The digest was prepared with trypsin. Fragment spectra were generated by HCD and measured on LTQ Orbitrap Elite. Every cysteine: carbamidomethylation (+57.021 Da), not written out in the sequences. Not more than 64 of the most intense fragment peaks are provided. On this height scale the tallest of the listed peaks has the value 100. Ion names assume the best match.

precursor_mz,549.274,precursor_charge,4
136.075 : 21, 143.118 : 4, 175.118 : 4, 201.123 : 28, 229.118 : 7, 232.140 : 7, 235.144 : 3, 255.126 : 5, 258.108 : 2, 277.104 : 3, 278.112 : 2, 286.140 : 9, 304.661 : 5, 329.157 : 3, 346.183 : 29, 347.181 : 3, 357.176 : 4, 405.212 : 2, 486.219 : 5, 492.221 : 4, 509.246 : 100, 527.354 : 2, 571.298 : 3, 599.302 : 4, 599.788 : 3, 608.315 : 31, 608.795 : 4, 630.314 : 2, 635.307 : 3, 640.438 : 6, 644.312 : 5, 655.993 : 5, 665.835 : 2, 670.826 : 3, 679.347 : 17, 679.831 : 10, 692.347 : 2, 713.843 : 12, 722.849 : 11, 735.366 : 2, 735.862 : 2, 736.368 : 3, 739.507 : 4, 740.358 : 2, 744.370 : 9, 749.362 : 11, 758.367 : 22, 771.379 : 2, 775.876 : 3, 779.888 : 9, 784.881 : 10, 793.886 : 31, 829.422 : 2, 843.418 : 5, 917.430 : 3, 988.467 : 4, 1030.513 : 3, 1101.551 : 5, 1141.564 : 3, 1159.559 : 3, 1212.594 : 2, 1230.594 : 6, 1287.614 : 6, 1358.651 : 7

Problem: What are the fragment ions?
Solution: 136.075: Imm-Y | 175.118: y1 | 201.123: a2 | 229.118: b2 | 232.140: y2 | 255.126: y4++ | 258.108: internal-GAE | 278.112: internal-YN | 286.140: b3 | 304.661: y5++ | 329.157: y3-NH3 | 346.183: y3 | 357.176: b4 | 405.212: internal-AAVY | 486.219: b5 | 492.221: y4-NH3 | 509.246: y4 | 571.298: b10++ | 599.302: b6 | 608.315: y5 | 655.993: y18+++ | 670.826: b12-NH3++ | 679.347: y6 | 713.843: b13-H2O++ | 722.849: b13++ | 749.362: b14-H2O++ | 758.367: b14++ | 784.881: b15-H2O++ | 793.886: b15++ | 843.418: b16++

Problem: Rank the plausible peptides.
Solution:
#1 DIGAELKREESESAAVYNGR 99%

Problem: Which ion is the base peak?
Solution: The signal at m/z 509.246 is annotated y4: the last 4 residues (YNGR), charge 1+.